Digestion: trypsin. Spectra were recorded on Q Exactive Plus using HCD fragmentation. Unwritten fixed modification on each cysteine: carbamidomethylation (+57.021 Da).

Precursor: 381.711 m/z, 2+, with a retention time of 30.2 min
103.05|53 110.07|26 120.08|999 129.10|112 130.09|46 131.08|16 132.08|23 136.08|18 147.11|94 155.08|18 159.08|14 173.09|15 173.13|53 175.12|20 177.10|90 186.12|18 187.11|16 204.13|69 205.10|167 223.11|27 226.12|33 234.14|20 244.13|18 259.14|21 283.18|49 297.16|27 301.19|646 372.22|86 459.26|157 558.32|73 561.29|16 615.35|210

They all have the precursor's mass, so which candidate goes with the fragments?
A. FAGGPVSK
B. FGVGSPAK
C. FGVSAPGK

C
How many b and y ions does each candidate match? 3 for A, 5 for B and 8 for C.

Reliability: 99%
Fragment matches:
immonium F: 120.08
y3: 301.19
y7: 615.35
b2: 205.10
y5: 459.26
y1-H2O: 129.10
y1: 147.11
a2: 177.10
y4: 372.22
y6: 558.32
y2: 204.13
y3-H2O: 283.18
y1-NH3: 130.09
int. APG: 226.12
int. PG: 155.08
y2-H2O: 186.12
int. GVS: 244.13
y2-NH3: 187.11
int. SA-CO: 131.08
int. SA: 159.08